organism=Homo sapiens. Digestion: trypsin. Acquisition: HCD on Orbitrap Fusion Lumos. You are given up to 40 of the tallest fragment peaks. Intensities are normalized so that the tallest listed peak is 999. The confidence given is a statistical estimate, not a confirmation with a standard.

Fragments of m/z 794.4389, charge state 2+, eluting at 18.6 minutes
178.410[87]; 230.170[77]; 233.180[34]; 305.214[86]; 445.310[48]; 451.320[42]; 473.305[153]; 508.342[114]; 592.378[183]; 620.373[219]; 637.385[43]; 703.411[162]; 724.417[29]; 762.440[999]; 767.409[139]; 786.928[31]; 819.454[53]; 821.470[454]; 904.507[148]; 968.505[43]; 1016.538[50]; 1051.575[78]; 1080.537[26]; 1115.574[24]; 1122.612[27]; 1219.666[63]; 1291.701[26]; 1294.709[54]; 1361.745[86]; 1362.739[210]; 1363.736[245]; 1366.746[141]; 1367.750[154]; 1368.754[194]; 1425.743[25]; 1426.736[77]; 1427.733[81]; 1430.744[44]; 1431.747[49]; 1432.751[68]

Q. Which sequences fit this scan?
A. {"(tmtpro)-PAFM(ox)PSEGK(tmtpro)": "secure"}

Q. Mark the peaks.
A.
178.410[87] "none"; 230.170[77] "none"; 233.180[34] "none"; 305.214[86] "whole tag"; 445.310[48] "a2"; 451.320[42] "y1"; 473.305[153] "b2"; 508.342[114] "y2"; 592.378[183] "a3"; 620.373[219] "b3"; 637.385[43] "y3"; 703.411[162] "b4-CH4SO"; 724.417[29] "y4"; 762.440[999] "precursor-CH4SO(2+)"; 767.409[139] "b4"; 786.928[31] "none"; 819.454[53] "none"; 821.470[454] "y5"; 904.507[148] "y6-CH4SO"; 968.505[43] "y6"; 1016.538[50] "b7-CH4SO"; 1051.575[78] "y7-CH4SO"; 1080.537[26] "b7"; 1115.574[24] "y7"; 1122.612[27] "y8-CH4SO"; 1219.666[63] "none"; 1291.701[26] "none"; 1294.709[54] "none"; 1361.745[86] "none"; 1362.739[210] "none"; 1363.736[245] "none"; 1366.746[141] "none"; 1367.750[154] "none"; 1368.754[194] "none"; 1425.743[25] "none"; 1426.736[77] "none"; 1427.733[81] "none"; 1430.744[44] "none"; 1431.747[49] "none"; 1432.751[68] "none"

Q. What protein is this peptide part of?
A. Alpha-actinin-2 (ACTN2, P35609), residues 358 to 366 (other genes whose proteins hold it: 2).